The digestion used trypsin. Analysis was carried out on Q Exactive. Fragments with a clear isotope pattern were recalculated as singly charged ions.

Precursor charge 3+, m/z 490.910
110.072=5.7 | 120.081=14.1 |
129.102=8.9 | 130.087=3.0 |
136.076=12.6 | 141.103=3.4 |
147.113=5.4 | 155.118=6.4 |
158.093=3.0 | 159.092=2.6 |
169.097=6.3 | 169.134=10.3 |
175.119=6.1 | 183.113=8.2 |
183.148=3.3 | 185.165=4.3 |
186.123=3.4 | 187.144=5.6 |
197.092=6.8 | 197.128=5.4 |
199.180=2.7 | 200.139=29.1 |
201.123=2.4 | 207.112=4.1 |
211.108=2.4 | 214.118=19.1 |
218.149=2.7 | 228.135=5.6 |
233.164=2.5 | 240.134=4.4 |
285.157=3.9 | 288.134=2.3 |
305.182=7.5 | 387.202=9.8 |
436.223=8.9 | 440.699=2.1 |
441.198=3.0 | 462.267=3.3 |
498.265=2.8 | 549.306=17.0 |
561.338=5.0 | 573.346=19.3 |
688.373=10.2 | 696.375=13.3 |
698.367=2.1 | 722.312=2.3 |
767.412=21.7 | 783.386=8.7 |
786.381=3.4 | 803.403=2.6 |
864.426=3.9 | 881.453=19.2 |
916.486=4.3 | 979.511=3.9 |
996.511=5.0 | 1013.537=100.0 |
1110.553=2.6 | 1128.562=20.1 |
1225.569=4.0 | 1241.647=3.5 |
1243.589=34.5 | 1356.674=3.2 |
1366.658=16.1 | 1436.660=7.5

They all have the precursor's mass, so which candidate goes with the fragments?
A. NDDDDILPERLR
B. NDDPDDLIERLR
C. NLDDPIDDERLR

Answer: C (NLDDPIDDERLR). Matched ions (b and y): 4 for A, 4 for B and 10 for C.

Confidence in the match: secure, 99%
What each peak is: y1-NH3 (158.093); y1 (175.119); a2 (200.139); b2-NH3 (211.108); b2 (228.135); int LDDP (441.198); y8-H2O(2+) (498.265); y4 (573.346); y5 (688.373); y6-NH3 (786.381); y6 (803.403); y7 (916.486); y8-NH3 (996.511); y8 (1013.537); y9-H2O (1110.553); y9 (1128.562); y10-H2O (1225.569); y10 (1243.589); y11 (1356.674)